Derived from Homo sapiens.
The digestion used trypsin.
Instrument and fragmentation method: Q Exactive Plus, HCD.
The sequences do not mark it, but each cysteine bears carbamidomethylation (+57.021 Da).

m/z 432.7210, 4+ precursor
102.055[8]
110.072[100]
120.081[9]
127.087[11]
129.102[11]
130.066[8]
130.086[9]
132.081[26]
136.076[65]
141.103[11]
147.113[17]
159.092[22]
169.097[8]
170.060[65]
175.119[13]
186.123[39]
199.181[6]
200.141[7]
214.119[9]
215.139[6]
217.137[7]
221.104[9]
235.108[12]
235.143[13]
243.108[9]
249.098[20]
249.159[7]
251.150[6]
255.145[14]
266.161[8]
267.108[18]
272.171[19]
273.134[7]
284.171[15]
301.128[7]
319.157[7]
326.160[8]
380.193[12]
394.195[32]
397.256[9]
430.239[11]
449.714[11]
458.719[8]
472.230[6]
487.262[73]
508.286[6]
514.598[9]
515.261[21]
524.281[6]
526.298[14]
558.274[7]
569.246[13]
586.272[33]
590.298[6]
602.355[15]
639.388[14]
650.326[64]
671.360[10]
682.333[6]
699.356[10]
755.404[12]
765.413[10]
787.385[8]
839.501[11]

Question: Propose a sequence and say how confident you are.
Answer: {"WRENLLEHYGGTPR": 0.99}

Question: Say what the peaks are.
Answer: {"immonium E": 102.055, "immonium H": 110.072, "immonium Y": 136.076, "immonium W": 159.092, "y1": 175.119, "EH-H2O internal": 249.098, "y2-NH3": 255.145, "EH internal": 267.108, "y2": 272.171, "HY-CO internal": 273.134, "HY internal": 301.128, "b2-NH3": 326.160, "LEH internal": 380.193, "y7(2+)": 394.195, "y4": 430.239, "y8-H2O(2+)": 449.714, "y8(2+)": 458.719, "b3": 472.230, "y5": 487.262, "y13(3+)": 514.598, "y9(2+)": 515.261, "a4": 558.274, "b4-NH3": 569.246, "b4": 586.272, "y6": 650.326, "a5": 671.360, "b5-NH3": 682.333, "b5": 699.356, "y7": 787.385}

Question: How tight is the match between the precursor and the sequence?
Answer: The error is +0.5 ppm, given a calculated m/z of 432.7208.